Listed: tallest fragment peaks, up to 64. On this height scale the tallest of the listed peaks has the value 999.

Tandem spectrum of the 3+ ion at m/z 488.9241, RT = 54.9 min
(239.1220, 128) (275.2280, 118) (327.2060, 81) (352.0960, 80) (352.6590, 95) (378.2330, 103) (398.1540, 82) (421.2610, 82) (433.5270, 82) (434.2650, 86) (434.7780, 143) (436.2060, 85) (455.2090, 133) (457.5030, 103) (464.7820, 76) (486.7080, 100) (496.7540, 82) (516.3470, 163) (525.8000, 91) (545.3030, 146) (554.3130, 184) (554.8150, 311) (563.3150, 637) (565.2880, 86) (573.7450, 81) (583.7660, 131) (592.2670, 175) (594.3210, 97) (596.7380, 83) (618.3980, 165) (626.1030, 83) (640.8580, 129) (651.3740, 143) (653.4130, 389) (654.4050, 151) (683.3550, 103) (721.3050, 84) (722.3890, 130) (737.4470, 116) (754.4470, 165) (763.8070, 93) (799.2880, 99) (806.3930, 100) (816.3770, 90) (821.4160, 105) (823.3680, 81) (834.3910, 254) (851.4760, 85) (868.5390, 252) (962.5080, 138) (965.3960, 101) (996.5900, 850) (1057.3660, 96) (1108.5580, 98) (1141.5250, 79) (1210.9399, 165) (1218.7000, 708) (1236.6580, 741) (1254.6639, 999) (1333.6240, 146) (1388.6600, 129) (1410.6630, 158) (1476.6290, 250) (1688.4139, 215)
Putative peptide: [Gln->pyro-Glu]-QVEEELTHLQKK
Estimated confidence: 0.99
Molecular formula: C64H105N17O22; Mass error: -7.9 ppm; Cleavages seen: 6 of 11; Protein match: Isoform 2 of Tropomyosin alpha-4 chain (TPM4, P67936-2); Protein positions: 38-49; Species: Homo sapiens; Stretches of unproven order: Q1-V2, E5-L6, L9-K12
Annotated peaks:
327.2060 y5++
516.3470 y4
554.3130 y9-H2O++
563.3150 y9++
653.4130 y5
754.4470 y6
996.5900 y8
1236.6580 y10-H2O
1254.6639 y10

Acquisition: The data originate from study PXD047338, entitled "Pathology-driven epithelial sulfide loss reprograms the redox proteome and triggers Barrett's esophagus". Source species: Homo sapiens. Sample details: material: esophageal biopsy. The protein sample was treated with trypsin for digestion. Instrument: timsTOF Pro 2.